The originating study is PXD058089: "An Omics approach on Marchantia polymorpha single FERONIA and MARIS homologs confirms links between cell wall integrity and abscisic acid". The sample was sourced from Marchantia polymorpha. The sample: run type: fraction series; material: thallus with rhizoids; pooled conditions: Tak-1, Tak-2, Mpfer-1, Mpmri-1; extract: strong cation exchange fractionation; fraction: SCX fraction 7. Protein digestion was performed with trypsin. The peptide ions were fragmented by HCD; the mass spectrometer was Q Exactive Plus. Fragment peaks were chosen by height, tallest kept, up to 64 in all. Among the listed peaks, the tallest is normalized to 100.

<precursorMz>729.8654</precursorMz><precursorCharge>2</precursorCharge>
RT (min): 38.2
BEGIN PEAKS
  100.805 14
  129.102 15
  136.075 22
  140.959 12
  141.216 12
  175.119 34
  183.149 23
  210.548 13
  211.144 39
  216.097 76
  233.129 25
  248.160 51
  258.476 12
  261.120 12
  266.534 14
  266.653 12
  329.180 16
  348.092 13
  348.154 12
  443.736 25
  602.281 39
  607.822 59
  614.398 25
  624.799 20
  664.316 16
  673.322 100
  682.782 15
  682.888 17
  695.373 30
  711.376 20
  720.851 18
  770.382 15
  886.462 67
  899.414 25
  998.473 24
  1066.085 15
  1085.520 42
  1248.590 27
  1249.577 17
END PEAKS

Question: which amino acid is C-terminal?
Lysine, symbol K.

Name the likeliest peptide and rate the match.
LPYSVEQHAADTK (confidence 0.99)

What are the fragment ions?
m/z 673.322: y12++
m/z 248.160: y2
m/z 1085.520: y10
m/z 211.144: b2
m/z 1248.590: y11
m/z 899.414: y8
m/z 998.473: y9
m/z 183.149: a2
m/z 136.075: imm Y
m/z 624.799: y11++
m/z 720.851: precursor-H2O++
m/z 664.316: y12-H2O++
m/z 129.102: y1-H2O
m/z 770.382: y7
m/z 348.154: int(PYS)